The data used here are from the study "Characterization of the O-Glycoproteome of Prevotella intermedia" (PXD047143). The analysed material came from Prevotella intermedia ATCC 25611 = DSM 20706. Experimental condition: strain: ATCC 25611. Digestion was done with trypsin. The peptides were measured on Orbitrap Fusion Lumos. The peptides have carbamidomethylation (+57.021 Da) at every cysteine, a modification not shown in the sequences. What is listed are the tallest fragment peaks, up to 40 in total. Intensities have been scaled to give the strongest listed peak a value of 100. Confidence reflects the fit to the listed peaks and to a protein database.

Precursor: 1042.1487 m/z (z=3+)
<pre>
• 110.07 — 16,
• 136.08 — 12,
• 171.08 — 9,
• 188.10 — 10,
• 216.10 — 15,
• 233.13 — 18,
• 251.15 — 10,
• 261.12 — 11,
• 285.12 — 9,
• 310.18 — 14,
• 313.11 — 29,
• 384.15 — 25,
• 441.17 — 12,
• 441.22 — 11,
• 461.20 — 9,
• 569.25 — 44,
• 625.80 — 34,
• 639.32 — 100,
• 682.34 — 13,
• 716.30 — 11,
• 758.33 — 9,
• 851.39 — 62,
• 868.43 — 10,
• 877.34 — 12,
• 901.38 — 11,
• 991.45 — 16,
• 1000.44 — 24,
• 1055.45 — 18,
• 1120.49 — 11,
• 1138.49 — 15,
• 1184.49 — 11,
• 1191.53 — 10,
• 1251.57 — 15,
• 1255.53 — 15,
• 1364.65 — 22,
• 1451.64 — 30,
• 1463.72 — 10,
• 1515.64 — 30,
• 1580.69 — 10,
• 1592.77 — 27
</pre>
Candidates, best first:
#1 QSGGAGQFGEVHLIVEPYAEGM[+15.9949]PDPTMYK - 0.90
Mods: oxidation on M22
Precursor error: -2.4 ppm
Explained intensity: 95%
Neutral mass: 3123.424 Da
Stretches of unproven order: Q1-S2, G3-E16, P17-Y18, G21-M22, P23-D24, P25-T26, Y28-K29
Peaks accounted for:
110.07: imm H
136.08: imm Y
188.10: a2
216.10: b2
233.13: int. PY-28
251.15: int. HL
261.12: int. PY
310.18: y2
313.11: b4-17
384.15: b5-17
441.17: b6-17
441.22: y3
461.20: int. EPYA
569.25: b12-18(2+)
625.80: b13-18(2+)
639.32: y5
682.34: b14-18(2+)
716.30: b8-17
758.33: y13(2+)
851.39: y7
901.38: b10-18
991.45: y9-64
1000.44: b11-18
1055.45: y9
1120.49: y10-64
1138.49: b12-17
1184.49: y10
1191.53: y11-64
1251.57: b13-17
1255.53: y11
1364.65: b14-17
1451.64: y13-64
1463.72: b15-17
1515.64: y13
1580.69: y14-64
1592.77: b16-17